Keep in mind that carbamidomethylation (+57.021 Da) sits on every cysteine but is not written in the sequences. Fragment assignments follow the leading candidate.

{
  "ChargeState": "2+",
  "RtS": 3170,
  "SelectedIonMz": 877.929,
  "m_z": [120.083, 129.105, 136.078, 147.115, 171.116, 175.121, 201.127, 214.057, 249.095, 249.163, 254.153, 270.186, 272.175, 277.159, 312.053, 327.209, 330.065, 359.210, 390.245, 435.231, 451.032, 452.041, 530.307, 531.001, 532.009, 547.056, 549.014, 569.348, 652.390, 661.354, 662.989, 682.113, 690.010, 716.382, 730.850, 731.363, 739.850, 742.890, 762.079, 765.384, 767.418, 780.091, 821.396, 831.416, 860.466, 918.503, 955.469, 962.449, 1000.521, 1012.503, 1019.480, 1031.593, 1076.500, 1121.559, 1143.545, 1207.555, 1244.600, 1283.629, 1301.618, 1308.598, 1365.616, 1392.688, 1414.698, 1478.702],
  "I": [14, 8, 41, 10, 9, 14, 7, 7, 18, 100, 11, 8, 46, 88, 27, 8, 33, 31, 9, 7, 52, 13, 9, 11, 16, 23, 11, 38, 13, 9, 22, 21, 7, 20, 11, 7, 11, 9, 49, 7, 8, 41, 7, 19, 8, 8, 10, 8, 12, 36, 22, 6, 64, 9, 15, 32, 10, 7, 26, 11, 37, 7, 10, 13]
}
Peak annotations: 175.12 (y1); 272.18 (y2); 359.21 (y3); 569.35 (y5); 716.38 (y6); 831.42 (y7); 962.45 (y8); 1019.48 (y9); 1076.50 (y10); 1207.56 (y11); 1308.60 (y12); 1365.62 (y13); 1478.70 (y14); 739.85 (y14²⁺); 277.16 (b2); 390.25 (b3); 652.39 (y6-CH4SO); 767.42 (y7-CH4SO); 1012.50 (y10-CH4SO); 1143.55 (y11-CH4SO); 1244.60 (y12-CH4SO); 1301.62 (y13-CH4SO); 1414.70 (y14-CH4SO); 730.85 (y14-H2O²⁺); 530.31 (b5-H2O); 661.35 (b6-H2O); 249.16 (a2); 171.12 (internal IG); 201.13 (internal LS); 136.08 (Imm-Y)
Assignment: YIIGTMGGMDM[Oxidation]PLSPR [99%]
PTMs: oxidation on M11
Theoretical neutral mass: 1753.8201 Da
Bond coverage: 13 of 15
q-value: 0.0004
Neutral mass: 1753.843 Da

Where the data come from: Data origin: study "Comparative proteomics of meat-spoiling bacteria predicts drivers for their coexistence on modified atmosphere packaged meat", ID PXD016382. Recorded for this sample: material: bacterial cells; medium: meat simulation medium; time: exponential growth phase. Enzyme used for proteolysis: trypsin. Fragmentation: HCD; instrument: Q Exactive HF-X.